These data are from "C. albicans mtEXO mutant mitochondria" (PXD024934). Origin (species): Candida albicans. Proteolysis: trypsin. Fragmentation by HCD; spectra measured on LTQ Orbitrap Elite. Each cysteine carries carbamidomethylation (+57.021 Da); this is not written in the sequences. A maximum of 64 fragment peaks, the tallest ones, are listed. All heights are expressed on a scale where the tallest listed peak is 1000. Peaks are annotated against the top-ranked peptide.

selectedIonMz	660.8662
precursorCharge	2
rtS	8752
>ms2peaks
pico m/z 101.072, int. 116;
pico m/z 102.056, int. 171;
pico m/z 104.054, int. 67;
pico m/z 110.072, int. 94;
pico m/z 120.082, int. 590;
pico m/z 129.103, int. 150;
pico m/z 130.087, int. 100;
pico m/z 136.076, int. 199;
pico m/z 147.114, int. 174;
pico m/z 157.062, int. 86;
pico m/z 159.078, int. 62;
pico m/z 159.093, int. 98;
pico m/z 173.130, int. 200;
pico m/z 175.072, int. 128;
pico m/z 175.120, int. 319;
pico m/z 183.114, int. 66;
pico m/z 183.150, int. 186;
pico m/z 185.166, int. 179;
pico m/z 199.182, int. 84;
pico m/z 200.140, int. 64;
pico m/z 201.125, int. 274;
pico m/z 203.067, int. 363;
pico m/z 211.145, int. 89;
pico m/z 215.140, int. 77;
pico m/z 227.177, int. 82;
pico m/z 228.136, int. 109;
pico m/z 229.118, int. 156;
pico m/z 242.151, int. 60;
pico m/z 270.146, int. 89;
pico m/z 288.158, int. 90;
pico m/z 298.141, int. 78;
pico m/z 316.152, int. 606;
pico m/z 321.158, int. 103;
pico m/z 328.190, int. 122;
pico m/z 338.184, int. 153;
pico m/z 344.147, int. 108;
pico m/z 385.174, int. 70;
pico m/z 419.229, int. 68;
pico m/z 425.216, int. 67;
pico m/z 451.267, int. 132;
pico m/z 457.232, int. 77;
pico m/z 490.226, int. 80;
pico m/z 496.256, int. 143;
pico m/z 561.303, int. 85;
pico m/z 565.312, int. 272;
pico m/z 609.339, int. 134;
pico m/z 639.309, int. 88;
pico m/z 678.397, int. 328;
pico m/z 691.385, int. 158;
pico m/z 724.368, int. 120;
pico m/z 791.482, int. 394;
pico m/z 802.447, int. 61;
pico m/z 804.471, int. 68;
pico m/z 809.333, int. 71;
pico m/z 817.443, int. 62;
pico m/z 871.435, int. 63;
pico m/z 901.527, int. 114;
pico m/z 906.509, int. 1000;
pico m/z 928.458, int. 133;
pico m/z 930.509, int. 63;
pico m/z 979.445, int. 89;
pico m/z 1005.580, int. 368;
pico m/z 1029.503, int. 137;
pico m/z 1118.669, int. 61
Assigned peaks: {"175.120": "y1 +R", "338.184": "y2 +Y", "451.267": "y3 +I", "565.312": "y4 +N", "678.397": "y5 +L", "791.482": "y6 +L", "906.509": "y7 +D", "1005.580": "y8 +V", "1118.669": "y9 +L", "203.067": "b2 +SD", "316.152": "b3 +L", "321.158": "y2-NH3", "298.141": "b3-H2O", "175.072": "a2", "288.158": "a3", "199.182": "int(LL-CO)", "200.140": "int(LN-CO)", "201.125": "int(DL-CO)", "227.177": "int(LL)", "228.136": "int(LN)", "229.118": "int(DL)", "328.190": "int(DLV)", "136.076": "Y immonium"}
Likeliest peptide: SDLVDLLNIYR [0.70]; or SDIVDLLNIYR [0.30]
Neutral mass: 1319.718 Da